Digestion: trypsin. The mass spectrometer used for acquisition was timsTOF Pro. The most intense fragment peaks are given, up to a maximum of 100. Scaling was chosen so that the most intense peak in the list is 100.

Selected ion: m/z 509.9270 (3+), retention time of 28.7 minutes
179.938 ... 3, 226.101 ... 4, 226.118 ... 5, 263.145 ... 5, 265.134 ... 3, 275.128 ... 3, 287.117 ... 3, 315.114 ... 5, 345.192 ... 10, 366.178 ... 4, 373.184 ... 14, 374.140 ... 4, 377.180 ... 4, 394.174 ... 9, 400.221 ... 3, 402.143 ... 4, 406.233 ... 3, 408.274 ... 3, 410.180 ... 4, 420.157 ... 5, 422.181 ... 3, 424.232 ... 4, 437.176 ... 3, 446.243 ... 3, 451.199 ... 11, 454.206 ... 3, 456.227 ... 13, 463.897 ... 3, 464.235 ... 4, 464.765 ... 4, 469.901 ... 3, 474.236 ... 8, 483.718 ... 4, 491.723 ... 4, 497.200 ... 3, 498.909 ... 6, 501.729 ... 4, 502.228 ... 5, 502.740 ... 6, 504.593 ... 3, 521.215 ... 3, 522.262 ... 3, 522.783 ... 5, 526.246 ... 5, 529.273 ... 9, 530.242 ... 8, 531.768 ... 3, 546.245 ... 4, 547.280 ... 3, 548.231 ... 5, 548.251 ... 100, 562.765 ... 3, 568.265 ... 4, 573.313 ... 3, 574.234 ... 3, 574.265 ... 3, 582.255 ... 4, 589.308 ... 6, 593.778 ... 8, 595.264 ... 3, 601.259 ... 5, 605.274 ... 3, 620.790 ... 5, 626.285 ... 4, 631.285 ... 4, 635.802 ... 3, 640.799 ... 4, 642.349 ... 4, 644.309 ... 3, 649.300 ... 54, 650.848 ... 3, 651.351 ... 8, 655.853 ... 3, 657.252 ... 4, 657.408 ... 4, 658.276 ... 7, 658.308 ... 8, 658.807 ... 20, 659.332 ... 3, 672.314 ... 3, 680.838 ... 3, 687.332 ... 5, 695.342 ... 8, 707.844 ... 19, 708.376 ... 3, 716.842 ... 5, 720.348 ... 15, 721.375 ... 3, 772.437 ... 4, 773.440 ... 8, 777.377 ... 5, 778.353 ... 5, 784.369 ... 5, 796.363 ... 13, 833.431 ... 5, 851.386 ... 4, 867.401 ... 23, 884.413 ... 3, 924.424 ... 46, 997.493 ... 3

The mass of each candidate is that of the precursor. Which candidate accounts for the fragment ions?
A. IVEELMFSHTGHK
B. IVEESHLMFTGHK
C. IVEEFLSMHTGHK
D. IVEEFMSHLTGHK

(B)

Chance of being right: 99%
Peak identities: y5 = 589.308, y6 = 720.348, y7 = 833.431, y9^2 = 529.273, y10^2 = 593.778, y11^2 = 658.308, y12^2 = 707.844, b6 = 695.342, y4-H2O = 424.232, y11-H2O^2 = 649.300